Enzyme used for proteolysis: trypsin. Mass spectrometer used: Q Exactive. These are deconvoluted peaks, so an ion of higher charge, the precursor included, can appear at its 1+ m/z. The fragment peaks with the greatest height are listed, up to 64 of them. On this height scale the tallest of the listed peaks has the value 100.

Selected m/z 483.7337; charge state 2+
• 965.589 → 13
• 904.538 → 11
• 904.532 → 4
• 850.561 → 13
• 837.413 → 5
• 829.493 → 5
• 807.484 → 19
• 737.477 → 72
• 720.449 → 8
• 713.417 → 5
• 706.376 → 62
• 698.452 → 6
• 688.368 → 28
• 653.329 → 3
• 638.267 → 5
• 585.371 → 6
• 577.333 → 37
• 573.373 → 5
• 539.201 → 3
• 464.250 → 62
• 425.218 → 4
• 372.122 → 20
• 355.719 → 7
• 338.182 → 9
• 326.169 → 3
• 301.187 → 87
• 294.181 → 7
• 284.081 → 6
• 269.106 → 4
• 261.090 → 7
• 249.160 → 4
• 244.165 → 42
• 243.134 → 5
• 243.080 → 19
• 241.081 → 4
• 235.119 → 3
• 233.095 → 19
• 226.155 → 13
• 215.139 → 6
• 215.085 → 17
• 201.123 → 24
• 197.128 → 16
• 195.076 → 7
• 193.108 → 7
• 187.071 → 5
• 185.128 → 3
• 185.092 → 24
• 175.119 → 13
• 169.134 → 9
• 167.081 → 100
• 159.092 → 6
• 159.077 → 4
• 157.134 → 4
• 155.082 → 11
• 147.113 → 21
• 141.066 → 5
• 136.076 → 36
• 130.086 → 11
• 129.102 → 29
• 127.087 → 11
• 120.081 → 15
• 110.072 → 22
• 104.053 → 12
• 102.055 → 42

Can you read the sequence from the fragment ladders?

The precursor's neutral mass is 965.453 Da, given m/z 483.7337 and charge 2+.

y ladder, starting at 19.018 for water plus a proton, read from the C-terminus:
y1 147.113: +128.095 = K
y2 244.165: +97.052 = P
y3 301.187: +57.022 = G
y4 464.250: +163.063 = Y
y5 577.333: +113.083 = L/I
y6 706.376: +129.043 = E
y7 837.413: +131.037 = M
Last y ion to whole peptide (MH+): 129.05 = E

The peptide comes out as EMELYGPK, calculated mass 965.453 Da. Caveat: nothing in these steps tells L from I.

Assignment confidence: 0.99
Peak labels: 147.113 is y1; 244.165 is y2; 301.187 is y3; 464.250 is y4; 577.333 is y5; 706.376 is y6; 837.413 is y7; 261.090 is b2; 129.102 is y1-H2O; 130.086 is y1-NH3; 226.155 is y2-H2O; 688.368 is y6-H2O; 243.080 is b2-H2O; 372.122 is b3-H2O; 102.055 is a1; 233.095 is a2; 127.087 is GP-CO internal; 155.082 is GP internal; 215.139 is EL-CO internal; 243.134 is EL internal; 104.053 is imm M; 136.076 is imm Y